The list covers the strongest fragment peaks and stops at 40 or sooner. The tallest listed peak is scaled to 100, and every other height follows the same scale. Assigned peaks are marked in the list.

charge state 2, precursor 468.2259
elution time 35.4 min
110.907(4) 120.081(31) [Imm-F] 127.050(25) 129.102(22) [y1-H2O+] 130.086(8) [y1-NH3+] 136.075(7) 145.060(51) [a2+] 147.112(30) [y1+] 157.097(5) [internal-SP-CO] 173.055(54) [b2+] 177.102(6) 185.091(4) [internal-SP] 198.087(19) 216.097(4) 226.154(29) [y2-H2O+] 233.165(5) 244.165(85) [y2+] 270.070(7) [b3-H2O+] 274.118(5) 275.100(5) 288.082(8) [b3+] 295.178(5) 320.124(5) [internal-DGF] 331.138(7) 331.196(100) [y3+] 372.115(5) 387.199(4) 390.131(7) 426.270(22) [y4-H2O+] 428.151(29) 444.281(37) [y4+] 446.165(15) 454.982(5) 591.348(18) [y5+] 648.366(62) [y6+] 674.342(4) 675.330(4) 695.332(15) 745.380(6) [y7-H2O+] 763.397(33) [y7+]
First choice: DGDGFISPK
Confidence: 99%
Other contenders: none close
Theoretical neutral mass: 934.4396 Da
Precursor error: -2.5 ppm
Matched intensity: 77%
From protein: Peptidyl-prolyl cis-trans isomerase FKBP7 (FKBP7, Q9Y680)
Protein's organism: Homo sapiens
Observed mass: 934.437 Da
Residues whose order the peaks leave open: D1-G2

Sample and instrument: Organism(s): Homo sapiens. Acquired with HCD fragmentation.